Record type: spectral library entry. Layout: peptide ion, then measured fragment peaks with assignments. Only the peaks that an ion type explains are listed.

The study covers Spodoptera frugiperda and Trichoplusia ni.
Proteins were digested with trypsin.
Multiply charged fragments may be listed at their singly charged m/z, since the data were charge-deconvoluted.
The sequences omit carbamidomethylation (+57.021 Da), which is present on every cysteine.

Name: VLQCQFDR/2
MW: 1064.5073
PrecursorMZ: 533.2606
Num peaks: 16
120.081 10 imm. F
158.092 8 y1-NH3
175.119 82 y1
185.165 100 a2
213.160 22 b2
242.150 12 int LQ
289.096 14 int QC
290.146 17 y2
437.214 23 y3
548.247 16 y4-NH3
565.273 25 y4
725.303 82 y5
835.351 58 y6-H2O
836.335 43 y6-NH3
853.361 81 y6
966.447 19 y7
ID confidence: 99%

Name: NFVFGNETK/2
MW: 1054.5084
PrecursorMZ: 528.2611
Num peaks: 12
120.081 100 imm. F
129.102 5 y1-H2O
130.086 3 y1-NH3
147.113 5 y1
234.124 42 a2
248.161 7 y2
262.119 16 b2
361.187 9 b3
448.181 3 int FGNE
548.269 12 y5
695.336 28 y6
794.404 19 y7
ID confidence: 99%

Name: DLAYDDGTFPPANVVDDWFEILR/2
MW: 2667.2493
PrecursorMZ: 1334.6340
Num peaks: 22
120.081 8 imm. F
136.076 8 imm. Y
175.119 10 y1
201.123 7 a2
229.118 16 b2
235.108 4 int AY
249.123 3 int TF
288.201 6 y2
300.155 19 b3
380.193 4 int PPAN
401.287 4 y3
479.260 5 int PPANV
863.476 23 y6
978.505 17 y7
1093.520 8 y8
1192.595 11 y9
1291.667 4 y10
1405.703 6 y11
1476.746 7 y12
1573.793 6 y13
1652.841 10 y14-H2O
1670.850 100 y14
ID confidence: 99%

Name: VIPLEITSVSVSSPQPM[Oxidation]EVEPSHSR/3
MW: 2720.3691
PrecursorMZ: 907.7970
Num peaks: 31
175.119 5 y1
183.149 36 int IP-CO
185.165 55 a2
187.108 6 int SV
198.124 6 int PQ-CO
211.144 32 int IP
213.160 15 b2
226.119 34 int PQ
243.134 5 int LE
245.096 11 int PM[Oxidation]
262.151 8 y2
340.187 60 int PLE
374.139 10 int PM[Oxidation]E
453.271 22 int IPLE
554.319 10 int PLEIT
583.295 54 y5
602.247 5 int PM[Oxidation]EVE
641.351 5 int PLEITS
712.334 18 y6
811.405 11 y7
940.447 12 y8
1087.482 6 y9
1120.538 49 y10-CH4SO
1184.536 100 y10
1345.651 16 y12-CH4SO
1409.643 27 y12
1432.679 5 y13-CH4SO
1496.680 8 y13
1519.711 6 y14-CH4SO
1583.710 7 y14
1769.813 7 y16
ID confidence: 99%

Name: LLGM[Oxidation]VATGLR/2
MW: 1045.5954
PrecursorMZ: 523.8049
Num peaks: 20
143.118 5 int LG-CO
158.092 5 y1-NH3
171.113 4 int LG
175.119 27 y1
199.181 63 a2
205.064 14 int GM[Oxidation]
227.175 13 b2
284.197 11 b3
318.148 7 int LGM[Oxidation]
345.225 8 y3
429.246 5 y4-NH3
446.273 14 y4
517.310 39 y5
616.378 37 y6
699.415 12 y7-CH4SO
756.436 100 y8-CH4SO
763.415 5 y7
820.434 31 y8
869.521 16 y9-CH4SO
933.520 4 y9
ID confidence: 99%